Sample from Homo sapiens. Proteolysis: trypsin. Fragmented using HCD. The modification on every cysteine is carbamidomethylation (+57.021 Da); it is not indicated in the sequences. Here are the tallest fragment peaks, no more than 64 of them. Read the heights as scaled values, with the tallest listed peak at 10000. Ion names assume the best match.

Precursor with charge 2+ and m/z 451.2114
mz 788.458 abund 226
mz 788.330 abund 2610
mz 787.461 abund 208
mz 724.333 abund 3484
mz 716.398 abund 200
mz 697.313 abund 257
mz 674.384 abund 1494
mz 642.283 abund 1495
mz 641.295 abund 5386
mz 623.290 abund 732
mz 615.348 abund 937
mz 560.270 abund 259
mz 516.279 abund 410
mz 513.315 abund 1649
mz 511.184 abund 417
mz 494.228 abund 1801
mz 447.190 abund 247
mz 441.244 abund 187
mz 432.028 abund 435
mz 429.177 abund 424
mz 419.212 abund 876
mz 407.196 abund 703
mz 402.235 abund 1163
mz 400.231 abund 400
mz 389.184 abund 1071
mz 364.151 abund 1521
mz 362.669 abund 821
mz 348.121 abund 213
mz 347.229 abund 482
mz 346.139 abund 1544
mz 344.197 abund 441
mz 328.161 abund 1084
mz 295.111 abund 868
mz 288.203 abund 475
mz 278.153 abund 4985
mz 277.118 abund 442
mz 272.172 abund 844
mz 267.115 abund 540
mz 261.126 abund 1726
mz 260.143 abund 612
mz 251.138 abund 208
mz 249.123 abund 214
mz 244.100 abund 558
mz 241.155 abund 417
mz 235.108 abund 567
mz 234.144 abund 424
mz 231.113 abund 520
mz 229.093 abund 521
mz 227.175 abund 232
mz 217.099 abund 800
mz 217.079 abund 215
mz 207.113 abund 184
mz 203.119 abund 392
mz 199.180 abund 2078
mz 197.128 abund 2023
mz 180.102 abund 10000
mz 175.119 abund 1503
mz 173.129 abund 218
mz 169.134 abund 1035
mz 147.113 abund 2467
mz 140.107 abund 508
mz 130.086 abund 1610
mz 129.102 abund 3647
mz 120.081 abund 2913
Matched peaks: y_1 +K at 147.113, y_2 +M at 278.153, y_3 +E at 407.196, y_4 +S at 494.228, y_5 +F at 641.295, y_6 +M(ox) at 788.330, b_2 +IM(ox) at 261.126, y_1-H2O at 129.102, y_1-NH3 at 130.086, y_2-H2O at 260.143, y_3-H2O at 389.184, y_5-H2O at 623.290, y_6-CH4SO at 724.333, b_2-CH4SO at 197.128, b_3-CH4SO at 344.197, b_5-CH4SO at 560.270, p-CH4SO(2+) at 419.212, FSE-H2O internal at 346.139, SEM internal at 348.121, FSE internal at 364.151, M(ox)FSE internal at 511.184, imm. F at 120.081
Possible sequences:
1. IM(ox)FSEMK: secure
PTMs: oxidation on M2; Precursor error: -0.3 ppm; Explained intensity: 53%; Protein's organism: Homo sapiens; Precursor neutral mass: 900.408 Da